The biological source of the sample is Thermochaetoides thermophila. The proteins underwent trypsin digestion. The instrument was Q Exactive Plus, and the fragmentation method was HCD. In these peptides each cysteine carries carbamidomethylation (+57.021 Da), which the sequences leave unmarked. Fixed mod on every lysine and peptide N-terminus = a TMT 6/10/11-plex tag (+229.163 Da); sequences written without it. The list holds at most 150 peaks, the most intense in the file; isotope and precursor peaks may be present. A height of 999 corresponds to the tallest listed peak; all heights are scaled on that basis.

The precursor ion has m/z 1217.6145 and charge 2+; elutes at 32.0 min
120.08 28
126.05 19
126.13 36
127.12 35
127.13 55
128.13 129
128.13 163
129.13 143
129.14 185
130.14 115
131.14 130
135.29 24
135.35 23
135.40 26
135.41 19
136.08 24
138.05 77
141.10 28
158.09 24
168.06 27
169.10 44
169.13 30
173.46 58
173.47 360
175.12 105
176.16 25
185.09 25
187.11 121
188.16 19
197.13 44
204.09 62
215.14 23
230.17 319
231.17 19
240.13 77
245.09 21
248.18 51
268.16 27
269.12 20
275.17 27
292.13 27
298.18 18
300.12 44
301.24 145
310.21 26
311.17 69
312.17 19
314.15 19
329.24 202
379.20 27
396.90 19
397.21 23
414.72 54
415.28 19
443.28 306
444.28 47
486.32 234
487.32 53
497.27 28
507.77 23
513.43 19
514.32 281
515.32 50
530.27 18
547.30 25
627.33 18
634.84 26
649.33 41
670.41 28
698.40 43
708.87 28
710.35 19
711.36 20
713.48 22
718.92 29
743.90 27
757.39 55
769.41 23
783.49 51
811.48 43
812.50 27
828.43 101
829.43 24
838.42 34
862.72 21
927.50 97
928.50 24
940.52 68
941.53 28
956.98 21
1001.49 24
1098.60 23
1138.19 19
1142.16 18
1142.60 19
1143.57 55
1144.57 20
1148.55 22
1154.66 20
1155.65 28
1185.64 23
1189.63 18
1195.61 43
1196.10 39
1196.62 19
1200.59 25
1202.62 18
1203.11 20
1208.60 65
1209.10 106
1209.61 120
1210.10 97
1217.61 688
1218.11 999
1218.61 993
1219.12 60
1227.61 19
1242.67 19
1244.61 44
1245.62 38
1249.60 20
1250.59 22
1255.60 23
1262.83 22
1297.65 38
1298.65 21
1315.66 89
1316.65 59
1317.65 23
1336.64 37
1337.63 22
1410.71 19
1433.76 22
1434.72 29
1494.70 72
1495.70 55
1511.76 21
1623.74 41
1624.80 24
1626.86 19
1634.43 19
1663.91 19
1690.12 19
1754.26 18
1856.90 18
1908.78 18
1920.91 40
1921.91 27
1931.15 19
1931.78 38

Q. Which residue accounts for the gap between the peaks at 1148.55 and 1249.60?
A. Gap of 101.05 observed, consistent with residue mass 101.05 for threonine (T).

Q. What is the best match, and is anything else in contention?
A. VNAPSIEGTSTFYQYWSVR 0.99

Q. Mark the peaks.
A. 175.12 is y1+ | 547.30 is y4+ | 710.35 is y5+ | 838.42 is y6+ | 1001.49 is y7+ | 1148.55 is y8+ | 1249.60 is y9+ | 1336.64 is y10+ | 1494.70 is y12+ | 1623.74 is y13+ | 1920.91 is y16+ | 329.24 is b1+ | 443.28 is b2+ | 514.32 is b3+ | 698.40 is b5+ | 811.48 is b6+ | 940.52 is b7+ | 1098.60 is b9+ | 1185.64 is b10+ | 1433.76 is b12+ | 158.09 is y1-NH3+ | 530.27 is y4-NH3+ | 301.24 is a1+ | 415.28 is a2+ | 486.32 is a3+ | 670.41 is a5+ | 783.49 is a6+ | 1208.60 is p-H2O++ | 1209.10 is p-NH3++ | 1217.61 is p++ | 298.18 is int. PSI | 120.08 is F immonium | 136.08 is Y immonium | 230.17 is tag ion | 126.13 is reporter ion | 127.12 is reporter ion | 127.13 is reporter ion | 128.13 is reporter ion | 128.13 is reporter ion | 129.13 is reporter ion | 129.14 is reporter ion | 130.14 is reporter ion | 131.14 is reporter ion | 231.17 is tag ion iso1 | 444.28 is b2+ iso1 | 487.32 is a3+ iso1 | 515.32 is b3+ iso1 | 941.53 is b7+ iso1 | 1209.61 is p-NH3++ iso1 | 1210.10 is p-NH3++ iso2 | 1218.11 is p++ iso1 | 1218.61 is p++ iso2 | 1219.12 is p++ iso3 | 1337.63 is y10+ iso1 | 1495.70 is y12+ iso1 | 1921.91 is y16+ iso1

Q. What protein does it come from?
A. Endo-1,4-beta-xylanase (CTHT_0042130, G0SAF9, Chaetomium thermophilum), residues 134 to 152.